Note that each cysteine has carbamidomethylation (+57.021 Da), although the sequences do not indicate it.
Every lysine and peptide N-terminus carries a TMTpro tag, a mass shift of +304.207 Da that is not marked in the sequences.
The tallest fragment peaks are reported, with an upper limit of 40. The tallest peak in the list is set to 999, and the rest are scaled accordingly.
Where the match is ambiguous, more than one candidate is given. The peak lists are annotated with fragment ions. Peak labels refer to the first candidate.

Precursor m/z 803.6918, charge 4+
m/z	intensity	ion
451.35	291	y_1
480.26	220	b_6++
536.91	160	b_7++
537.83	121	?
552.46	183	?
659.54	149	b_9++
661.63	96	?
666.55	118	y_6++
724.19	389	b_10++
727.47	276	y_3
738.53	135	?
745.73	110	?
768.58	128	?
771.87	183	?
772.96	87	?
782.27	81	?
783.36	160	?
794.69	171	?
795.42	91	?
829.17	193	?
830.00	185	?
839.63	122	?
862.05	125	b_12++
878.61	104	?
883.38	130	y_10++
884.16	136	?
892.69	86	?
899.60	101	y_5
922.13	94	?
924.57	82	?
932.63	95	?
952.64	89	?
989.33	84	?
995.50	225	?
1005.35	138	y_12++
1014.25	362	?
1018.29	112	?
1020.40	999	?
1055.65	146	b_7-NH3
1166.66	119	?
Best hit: RGEAQLLMNEFESAKGDFEK
P(correct): 99%
Chemical formula: C123[13C]21H230N30[15N]6O43S
Monoisotopic mass: 3210.7165 Da
Share of listed intensity explained: 33%
Neutral mass: 3210.738 Da

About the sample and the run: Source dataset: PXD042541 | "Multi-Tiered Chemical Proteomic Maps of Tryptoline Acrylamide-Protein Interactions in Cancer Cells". Species of origin: Homo sapiens. The study maps protein targets of stereochemically defined, alkyne-tagged tryptoline acrylamide electrophiles (stereoprobes) in human cancer cells. It combines protein-directed and cysteine-directed activity-based protein profiling of compound-treated cells. Each run appears to combine several compound treatments in one multiplexed sample. Conditions of this sample: strain: Ramos; material: cells. Proteins were subjected to digestion with trypsin. Which fragmentation method? CID. Expect fragment mass errors of up to 0.5 m/z.